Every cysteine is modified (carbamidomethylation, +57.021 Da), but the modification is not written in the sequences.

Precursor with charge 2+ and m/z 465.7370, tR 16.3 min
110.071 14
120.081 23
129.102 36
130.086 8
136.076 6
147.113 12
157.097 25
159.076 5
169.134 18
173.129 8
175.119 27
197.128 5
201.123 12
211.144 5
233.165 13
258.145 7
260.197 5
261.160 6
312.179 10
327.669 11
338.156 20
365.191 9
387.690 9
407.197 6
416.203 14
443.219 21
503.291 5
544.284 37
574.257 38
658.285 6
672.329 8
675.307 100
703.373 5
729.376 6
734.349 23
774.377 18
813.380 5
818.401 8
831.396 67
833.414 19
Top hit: VGVTMMHR (confident)
Mods: none
Formula: C38H67N13O10S2
Intensity explained: 65%
Backbone bonds with an ion: 7 of 7
Protein: Serpin H1 (Serpinh1, P19324)
Protein positions: 231-238
Organism: Mus musculus
Measured neutral mass: 929.459 Da
Peptide ends: one end was not made by the enzyme
Matched peaks:
- 110.071: imm H
- 129.102: a(2)
- 157.097: b(2)
- 173.129: int(VT-CO)
- 175.119: y(1)
- 201.123: int(VT)
- 258.145: int(GVT)
- 312.179: y(2)
- 338.156: y(5)²⁺
- 387.690: y(6)²⁺
- 407.197: y(7)-H2O²⁺
- 416.203: y(7)²⁺
- 443.219: y(3)
- 574.257: y(4)
- 658.285: y(5)-NH3
- 675.307: y(5)
- 774.377: y(6)
- 813.380: y(7)-H2O
- 831.396: y(7)

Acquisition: The specimen is from Mus musculus. The peptides come from proteins digested with trypsin. Instrument: Orbitrap Exploris 480, HCD.